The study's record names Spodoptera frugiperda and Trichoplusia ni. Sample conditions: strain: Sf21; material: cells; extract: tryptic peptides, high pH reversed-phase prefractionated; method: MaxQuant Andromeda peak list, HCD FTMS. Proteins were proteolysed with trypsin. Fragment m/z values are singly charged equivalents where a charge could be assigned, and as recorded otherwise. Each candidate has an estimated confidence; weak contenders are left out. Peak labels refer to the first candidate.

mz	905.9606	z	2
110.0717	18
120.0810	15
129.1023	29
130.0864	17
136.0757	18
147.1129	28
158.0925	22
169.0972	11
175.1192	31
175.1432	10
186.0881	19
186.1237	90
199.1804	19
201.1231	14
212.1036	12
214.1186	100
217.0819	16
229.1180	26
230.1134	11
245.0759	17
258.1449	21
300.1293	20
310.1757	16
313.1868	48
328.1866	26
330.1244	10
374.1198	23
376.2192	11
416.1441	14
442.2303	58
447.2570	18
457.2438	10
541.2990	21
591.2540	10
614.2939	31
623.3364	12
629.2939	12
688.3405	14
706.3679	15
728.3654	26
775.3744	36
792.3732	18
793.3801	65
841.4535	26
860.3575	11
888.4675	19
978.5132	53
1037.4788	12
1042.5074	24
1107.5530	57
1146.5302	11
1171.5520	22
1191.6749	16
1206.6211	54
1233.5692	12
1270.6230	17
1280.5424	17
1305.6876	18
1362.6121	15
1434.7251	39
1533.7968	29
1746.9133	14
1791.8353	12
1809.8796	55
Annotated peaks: 175.1192: y1, 792.3732: y6, 1042.5074: y8, 1171.5520: y9, 1270.6230: y10, 214.1186: b2, 313.1868: b3, 442.2303: b4, 541.2990: b5, 158.0925: y1-NH3, 728.3654: y6-CH4SO, 841.4535: y7-CH4SO, 978.5132: y8-CH4SO, 1107.5530: y9-CH4SO, 1206.6211: y10-CH4SO, 1305.6876: y11-CH4SO, 1533.7968: y13-CH4SO, 623.3364: b6-NH3, 186.1237: a2, 310.1757: VVE-H2O internal, 328.1866: VVE internal, 110.0717: H immonium
Peptide matches:
1) NVVEVVEHINNEM[Oxidation]LR (99%)
Modified residues: oxidation on M13
Molecular formula: C76H127N23O26S
Error: +1.3 ppm
Explained intensity: 49%
Bond coverage: 8 of 14
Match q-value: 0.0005
Residues whose order the peaks leave open: N1-V2, H8-I9, N10-L14